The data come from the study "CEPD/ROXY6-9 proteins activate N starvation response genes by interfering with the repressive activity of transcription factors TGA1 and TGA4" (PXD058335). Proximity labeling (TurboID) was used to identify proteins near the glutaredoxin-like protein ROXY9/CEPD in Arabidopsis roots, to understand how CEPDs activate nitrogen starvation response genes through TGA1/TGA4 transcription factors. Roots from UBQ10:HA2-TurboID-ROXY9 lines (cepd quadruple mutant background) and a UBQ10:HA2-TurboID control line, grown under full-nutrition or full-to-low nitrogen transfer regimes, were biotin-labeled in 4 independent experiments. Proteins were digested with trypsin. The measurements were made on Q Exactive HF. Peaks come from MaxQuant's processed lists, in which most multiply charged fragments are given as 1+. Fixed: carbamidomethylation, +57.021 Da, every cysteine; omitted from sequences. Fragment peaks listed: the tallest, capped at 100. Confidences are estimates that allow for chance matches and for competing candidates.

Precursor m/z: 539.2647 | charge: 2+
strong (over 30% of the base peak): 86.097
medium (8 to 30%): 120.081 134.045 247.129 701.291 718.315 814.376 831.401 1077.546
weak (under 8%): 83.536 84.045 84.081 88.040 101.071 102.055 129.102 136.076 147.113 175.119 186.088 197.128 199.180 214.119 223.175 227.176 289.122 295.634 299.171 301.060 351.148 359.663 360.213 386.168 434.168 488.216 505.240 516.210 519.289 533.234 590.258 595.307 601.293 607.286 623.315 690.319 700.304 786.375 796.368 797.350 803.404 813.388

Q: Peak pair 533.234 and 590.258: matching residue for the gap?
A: Subtraction gives 57.024, which matches the residue mass of glycine (G) (57.021).

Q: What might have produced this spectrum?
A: FGDNVGQLLD - 0.99

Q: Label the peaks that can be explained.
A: [(84.045, "imm. Q-NH3"), (86.097, "imm. L/I"), (88.040, "imm. D"), (101.071, "imm. Q"), (120.081, "imm. F"), (134.045, "y1"), (186.088, "int. GQ"), (199.180, "int. LL-CO"), (214.119, "int. NV"), (227.176, "int. LL"), (247.129, "y2"), (299.171, "int. GQL"), (360.213, "y3"), (386.168, "int. GDNV"), (434.168, "b4"), (505.240, "a5"), (516.210, "b5-NH3"), (533.234, "b5"), (590.258, "b6"), (690.319, "a7"), (700.304, "b7-H2O"), (701.291, "b7-NH3"), (718.315, "b7"), (803.404, "a8"), (813.388, "b8-H2O"), (814.376, "b8-NH3"), (831.401, "b8")]